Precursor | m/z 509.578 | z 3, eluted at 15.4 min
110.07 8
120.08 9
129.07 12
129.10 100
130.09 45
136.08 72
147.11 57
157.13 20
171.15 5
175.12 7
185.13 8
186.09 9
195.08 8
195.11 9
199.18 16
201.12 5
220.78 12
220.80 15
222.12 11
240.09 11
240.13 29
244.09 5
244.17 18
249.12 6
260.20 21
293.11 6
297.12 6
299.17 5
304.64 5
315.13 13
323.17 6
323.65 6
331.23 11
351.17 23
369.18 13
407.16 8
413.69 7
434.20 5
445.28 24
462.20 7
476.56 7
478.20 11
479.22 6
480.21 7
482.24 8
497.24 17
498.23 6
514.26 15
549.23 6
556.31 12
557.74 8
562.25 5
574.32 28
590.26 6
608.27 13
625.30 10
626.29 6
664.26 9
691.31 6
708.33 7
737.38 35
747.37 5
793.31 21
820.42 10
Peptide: EKEQQM[Oxidation]YENALK, firm, 99%
Mods: oxidation on M6
Chemical formula: C64H103N17O24S
Calculated mass: 1525.7083 Da
Bonds covered: 6 of 11
From protein: DNA damage-inducible protein 1, putative (PF3D7_1409300, Q8IM03)
Location: 194-205
Precursor neutral mass: 1525.712 Da
Order not shown by the fragments: E1-M6
Assignments:
110.07 8 none
120.08 9 none
129.07 12 none
129.10 100 y_1-H2O
130.09 45 y_1-NH3
136.08 72 immonium Y
147.11 57 y_1
157.13 20 internal AL-CO
171.15 5 none
175.12 7 none
185.13 8 internal AL
186.09 9 internal NA
195.08 8 none
195.11 9 none
199.18 16 none
201.12 5 none
220.78 12 none
220.80 15 none
222.12 11 none
240.09 11 none
240.13 29 b_2-H2O
244.09 5 internal EN
244.17 18 none
249.12 6 b_4-H2O^2
260.20 21 y_2
293.11 6 internal YE
297.12 6 internal ENA-H2O
299.17 5 internal NAL
304.64 5 none
315.13 13 internal ENA
323.17 6 none
323.65 6 none
331.23 11 y_3
351.17 23 none
369.18 13 b_3-H2O
407.16 8 internal YEN
413.69 7 none
434.20 5 y_7-NH3^2
445.28 24 y_4
462.20 7 none
476.56 7 none
478.20 11 none
479.22 6 none
480.21 7 none
482.24 8 none
497.24 17 b_4-H2O
498.23 6 y_8-NH3^2
514.26 15 internal KEQQ
549.23 6 none
556.31 12 y_5-H2O
557.74 8 none
562.25 5 y_9-NH3^2
574.32 28 y_5
590.26 6 none
608.27 13 none
625.30 10 b_5-H2O
626.29 6 none
664.26 9 none
691.31 6 none
708.33 7 none
737.38 35 y_6
747.37 5 none
793.31 21 none
820.42 10 y_7-CH4SO

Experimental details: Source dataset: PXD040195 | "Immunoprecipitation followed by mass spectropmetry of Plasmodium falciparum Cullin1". Sample organism: Plasmodium falciparum 3D7. Recorded for this sample: material: parasite lysate (asexual erythrocytic stages); genotype: GFP-expressing control; treatment: GFP-Trap immunoprecipitation; time: asynchronous culture; medium: RPMI 1640-albumax with human erythrocytes; extract: GFP-Trap eluate, in-gel tryptic digest. Digestion of the proteins employed trypsin. Run on Q Exactive HF, fragmented with HCD.